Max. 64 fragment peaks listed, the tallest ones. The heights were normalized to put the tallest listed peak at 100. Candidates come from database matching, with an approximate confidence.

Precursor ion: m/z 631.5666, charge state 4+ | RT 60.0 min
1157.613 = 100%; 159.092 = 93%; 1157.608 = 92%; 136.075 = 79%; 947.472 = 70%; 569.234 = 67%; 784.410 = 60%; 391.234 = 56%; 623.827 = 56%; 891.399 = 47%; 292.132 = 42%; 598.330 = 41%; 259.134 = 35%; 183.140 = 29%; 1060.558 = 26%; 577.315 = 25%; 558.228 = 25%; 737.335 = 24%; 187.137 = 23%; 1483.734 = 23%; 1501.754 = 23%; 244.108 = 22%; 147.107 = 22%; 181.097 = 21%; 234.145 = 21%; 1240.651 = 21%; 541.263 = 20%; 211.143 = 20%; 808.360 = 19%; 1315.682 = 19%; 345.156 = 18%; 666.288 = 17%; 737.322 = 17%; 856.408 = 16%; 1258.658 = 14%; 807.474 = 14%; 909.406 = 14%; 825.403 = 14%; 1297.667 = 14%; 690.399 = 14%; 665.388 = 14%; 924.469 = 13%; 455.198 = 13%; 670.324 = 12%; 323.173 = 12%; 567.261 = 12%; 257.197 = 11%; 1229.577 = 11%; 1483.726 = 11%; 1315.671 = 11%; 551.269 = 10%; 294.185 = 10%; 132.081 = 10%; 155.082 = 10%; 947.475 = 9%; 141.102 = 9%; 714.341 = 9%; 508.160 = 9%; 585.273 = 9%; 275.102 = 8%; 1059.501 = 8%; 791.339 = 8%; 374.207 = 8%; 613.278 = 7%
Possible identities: {"YQYNPAATIWGTPLYWGHAVSK": 0.99}
Modified residues: none; Share of listed intensity explained: 57%; Precursor neutral mass: 2522.237 Da; Peptide ends: one end was not made by the enzyme
Ions assigned: {"y_2": 234.145, "y_6": 598.330, "y_7": 784.410, "y_8": 947.472, "y_9": 1060.558, "y_10": 1157.608, "y_11": 1258.658, "y_12": 1315.682, "y_13": 1501.754, "b_2": 292.132, "b_3": 455.198, "b_4": 569.234, "b_5": 666.288, "b_6": 737.322, "b_7": 808.360, "b_8": 909.406, "y_11-18": 1240.651, "y_12-18": 1297.667, "y_13-18": 1483.734, "b_2-17": 275.102, "b_7-17": 791.339, "b_8-18": 891.399, "int. PL": 211.143, "int. WG": 244.108, "int. WGT": 345.156, "int. PLY": 374.207, "Y immonium": 136.075, "W immonium": 159.092}

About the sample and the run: The digest was prepared with trypsin.